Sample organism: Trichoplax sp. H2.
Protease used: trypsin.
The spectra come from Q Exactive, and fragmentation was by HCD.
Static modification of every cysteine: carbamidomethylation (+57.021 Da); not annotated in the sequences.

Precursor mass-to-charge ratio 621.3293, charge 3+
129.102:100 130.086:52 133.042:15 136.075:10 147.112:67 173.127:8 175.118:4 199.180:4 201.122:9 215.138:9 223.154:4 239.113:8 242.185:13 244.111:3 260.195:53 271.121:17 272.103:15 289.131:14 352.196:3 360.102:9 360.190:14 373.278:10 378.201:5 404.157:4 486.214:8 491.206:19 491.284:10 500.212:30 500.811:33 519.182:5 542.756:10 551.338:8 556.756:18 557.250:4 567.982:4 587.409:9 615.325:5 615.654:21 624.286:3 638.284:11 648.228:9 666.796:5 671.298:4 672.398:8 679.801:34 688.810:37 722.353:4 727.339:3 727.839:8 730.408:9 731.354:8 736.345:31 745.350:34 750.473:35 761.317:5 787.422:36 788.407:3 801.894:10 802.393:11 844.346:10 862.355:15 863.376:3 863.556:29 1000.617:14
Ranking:
  CKDDELTHLYTLILK, probability 99%
Formula: C83H136N20O26S | Mass error: +0.3 ppm | Matched intensity: 90% | Cleavages seen: 14 of 14 | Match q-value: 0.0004 | Residues the ladder does not order: none
Annotation: 147.112 is y1 +K, 260.195 is y2 +L, 373.278 is y3 +I, 587.409 is y5 +TL, 750.473 is y6 +Y, 863.556 is y7 +L, 1000.617 is y8 +H, 500.811 is y8 2+, 551.338 is y9 2+ +T, 672.398 is y11 2+ +EL, 787.422 is y13 2+ +DD, 567.982 is y14 3+ +K, 289.131 is b2 +CK, 404.157 is b3 +D, 519.182 is b4 +D, 648.228 is b5 +E, 761.317 is b6 +L, 862.355 is b7 +T, 500.212 is b8 2+ +H, 556.756 is b9 2+ +L, 638.284 is b10 2+ +Y, 688.810 is b11 2+ +T, 745.350 is b12 2+ +L, 801.894 is b13 2+ +I, 129.102 is y1-H2O, 130.086 is y1-NH3, 242.185 is y2-H2O, 271.121 is b2-H2O, 272.103 is b2-NH3, 844.346 is b7-H2O, 491.206 is b8-H2O 2+, 679.801 is b11-H2O 2+, 736.345 is b12-H2O 2+, 133.042 is a1, 615.325 is p-H2O 3+, 615.654 is p-NH3 3+, 215.138 is internal LT, 239.113 is internal TH, 352.196 is internal LTH, 360.102 is internal DDE, 360.190 is internal LYT-H2O, 378.201 is internal LYT, 491.284 is internal LYTL, 136.075 is Imm-Y, 802.393 is b13 2+ isotope